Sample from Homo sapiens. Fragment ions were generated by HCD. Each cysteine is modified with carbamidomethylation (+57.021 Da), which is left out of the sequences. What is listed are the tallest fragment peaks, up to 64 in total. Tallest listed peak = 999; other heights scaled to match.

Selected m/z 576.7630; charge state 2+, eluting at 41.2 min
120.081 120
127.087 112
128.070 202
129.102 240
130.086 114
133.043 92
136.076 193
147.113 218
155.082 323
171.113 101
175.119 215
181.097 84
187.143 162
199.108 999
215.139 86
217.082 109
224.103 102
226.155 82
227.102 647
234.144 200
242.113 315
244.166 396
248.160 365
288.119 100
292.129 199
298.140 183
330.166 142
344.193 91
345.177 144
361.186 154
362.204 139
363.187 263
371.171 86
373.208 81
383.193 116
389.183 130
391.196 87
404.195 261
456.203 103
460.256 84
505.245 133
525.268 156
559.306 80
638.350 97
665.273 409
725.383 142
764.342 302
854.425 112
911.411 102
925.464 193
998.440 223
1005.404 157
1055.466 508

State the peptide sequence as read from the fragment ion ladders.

Precursor at m/z 576.7630 and 2+, hence neutral mass 1151.511 Da.

Starting from water plus a proton (19.018), the y series reads from the C-terminus:
y1 147.113: +128.095 = K
y2 244.166: +97.053 = P
y3 404.195: +160.029 = C(+57.02)
y4 505.245: +101.050 = T
y5 665.273: +160.028 = C(+57.02)
y6 764.342: +99.069 = V
y7 911.411: +147.069 = F
y8 998.440: +87.029 = S
y9 1055.466: +57.026 = G
Delta (MH+ - last y): 97.05 = P

For the b series, read from the N-terminus and start from a proton (1.007):
b2 155.082: +154.075 = a mass that would fit G + P
b3 242.113: +87.031 = S
b4 389.183: +147.070 = F

The spectrum is assigned to PGSFVCTCPK, calculated mass 1151.510 Da.

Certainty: secure
What each peak is:
y1 147.113
y2 244.166
y3 404.195
y4 505.245
y5 665.273
y6 764.342
y7 911.411
y8 998.440
y9 1055.466
b2 155.082
b3 242.113
b4 389.183
y1-H2O 129.102
y1-NH3 130.086
y2-H2O 226.155
b3-H2O 224.103
b4-H2O 371.171
a2 127.087
a4 361.186
int. GSF 292.129
int. GSFV 391.196
immonium F 120.081
immonium C(cam) 133.043